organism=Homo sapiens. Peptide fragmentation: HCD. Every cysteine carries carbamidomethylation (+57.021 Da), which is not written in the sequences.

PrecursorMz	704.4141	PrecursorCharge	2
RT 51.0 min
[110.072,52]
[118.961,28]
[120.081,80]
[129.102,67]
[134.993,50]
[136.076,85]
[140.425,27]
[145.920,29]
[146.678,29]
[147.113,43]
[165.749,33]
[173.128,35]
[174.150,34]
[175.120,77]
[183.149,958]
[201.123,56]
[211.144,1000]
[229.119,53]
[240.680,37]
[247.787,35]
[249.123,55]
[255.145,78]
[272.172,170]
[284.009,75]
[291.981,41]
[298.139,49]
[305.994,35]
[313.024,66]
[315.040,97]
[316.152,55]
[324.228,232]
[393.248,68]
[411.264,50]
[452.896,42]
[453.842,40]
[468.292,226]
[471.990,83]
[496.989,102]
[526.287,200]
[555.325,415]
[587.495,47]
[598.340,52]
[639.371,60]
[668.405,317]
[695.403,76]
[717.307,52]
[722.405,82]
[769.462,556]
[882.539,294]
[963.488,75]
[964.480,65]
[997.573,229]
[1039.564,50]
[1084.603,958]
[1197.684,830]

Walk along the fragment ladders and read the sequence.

Precursor m/z = 704.4141, charge = 2+, neutral mass = 1406.814 Da.

y ladder from the C-terminus, baseline water + proton = 19.018:
y1 175.120: +156.102 = R
y2 272.172: +97.052 = P
y4 468.292: +196.120 = tentatively P + V, order unknown
y5 555.325: +87.033 = S
y6 668.405: +113.080 = L/I
y7 769.462: +101.057 = T
y8 882.539: +113.077 = L/I
y9 997.573: +115.034 = D
y10 1084.603: +87.030 = S
y11 1197.684: +113.081 = L/I
How far from the last y ion to MH+? 210.14 = tentatively L/I + P, order unknown

Start at 1.007 (a proton) and follow the b series from the N-terminus:
b2 211.144: +210.137 = tentatively L/I + P, order unknown
b3 324.228: +113.084 = L/I
b4 411.264: +87.036 = S
b5 526.287: +115.023 = D
b6 639.371: +113.084 = L/I

These steps get as far as <gap 210.137>LSDLTLS<gap 196.120>PR, leaving the gaps open. L = Leu or Ile.

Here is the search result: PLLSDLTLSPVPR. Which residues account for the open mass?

PL accounts for the 210.137 gap (calc. 210.137).
PV accounts for the 196.120 gap (calc. 196.121).
Its calculated mass is 1406.813 Da, and the precursor gives 1406.814.

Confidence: near certain, 99%
Identified fragments: 173.128 [internal LS-CO], 175.120 [y1], 183.149 [a2], 201.123 [internal LS], 211.144 [b2], 229.119 [internal DL], 255.145 [y2-NH3], 272.172 [y2], 298.139 [internal LSD-H2O], 316.152 [internal LSD], 324.228 [b3], 393.248 [b4-H2O], 411.264 [b4], 468.292 [y4], 526.287 [b5], 555.325 [y5], 639.371 [b6], 668.405 [y6], 695.403 [precursor-H2O(2+)], 722.405 [b7-H2O], 769.462 [y7], 882.539 [y8], 997.573 [y9], 1084.603 [y10], 1197.684 [y11]